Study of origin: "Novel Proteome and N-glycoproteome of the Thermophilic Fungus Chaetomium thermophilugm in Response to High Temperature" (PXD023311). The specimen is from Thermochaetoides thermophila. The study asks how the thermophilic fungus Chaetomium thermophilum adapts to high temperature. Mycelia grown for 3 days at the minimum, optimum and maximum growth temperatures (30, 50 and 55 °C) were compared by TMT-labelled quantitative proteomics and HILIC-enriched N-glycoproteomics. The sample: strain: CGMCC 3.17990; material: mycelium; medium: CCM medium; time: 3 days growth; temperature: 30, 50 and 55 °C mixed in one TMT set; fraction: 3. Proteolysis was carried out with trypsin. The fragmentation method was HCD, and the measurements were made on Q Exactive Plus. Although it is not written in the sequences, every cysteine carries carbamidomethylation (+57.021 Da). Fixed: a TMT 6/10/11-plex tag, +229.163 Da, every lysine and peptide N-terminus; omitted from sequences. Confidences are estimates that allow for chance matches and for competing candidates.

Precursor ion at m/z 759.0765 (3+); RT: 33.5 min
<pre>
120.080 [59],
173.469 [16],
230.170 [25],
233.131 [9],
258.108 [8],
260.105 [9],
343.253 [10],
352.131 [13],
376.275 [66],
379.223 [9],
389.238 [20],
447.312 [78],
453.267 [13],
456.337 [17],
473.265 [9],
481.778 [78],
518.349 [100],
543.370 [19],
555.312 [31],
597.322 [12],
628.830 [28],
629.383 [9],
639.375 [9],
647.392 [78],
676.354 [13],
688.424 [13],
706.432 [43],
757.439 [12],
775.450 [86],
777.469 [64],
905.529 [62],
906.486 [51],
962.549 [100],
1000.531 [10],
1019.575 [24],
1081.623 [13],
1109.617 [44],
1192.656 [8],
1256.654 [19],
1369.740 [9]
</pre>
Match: IISYAQGFM(+15.99)LMQEAAK
ID confidence: 0.99
Modifications: oxidation on M9
Monoisotopic mass: 2274.2158 Da
Error: -3.6 ppm
Intensity explained: 81%
Backbone bonds with an ion: 15 of 15
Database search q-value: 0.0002
From protein: 6-phosphogluconate dehydrogenase, decarboxylating (CTHT_0060270, G0SEZ8)
Protein positions: 370-385
Taxon: Chaetomium thermophilum
Neutral mass: 2274.208 Da
Stretches of unproven order: none
Peaks accounted for: y3+ (518.35), b7+ (962.55), y5+ (775.45), y2+ (447.31), y4+ (647.39), y1+ (376.28), b5+ (777.47), b6+ (905.53), imm F (120.08), y6+ (906.49), b8+ (1109.62), b4+ (706.43), whole tag (230.17), y7+ (1019.58), b9+ (1256.65), b3+ (543.37), b2+ (456.34), internal GFM(+15.99) (352.13), b4-H2O+ (688.42), a8+ (1081.62), y5-H2O+ (757.44), b1+ (343.25), y5-H2O++ (379.22), y4-H2O+ (629.38), b10+ (1369.74), internal MQ (260.11), internal QE (258.11), b9-CH4SO+ (1192.66)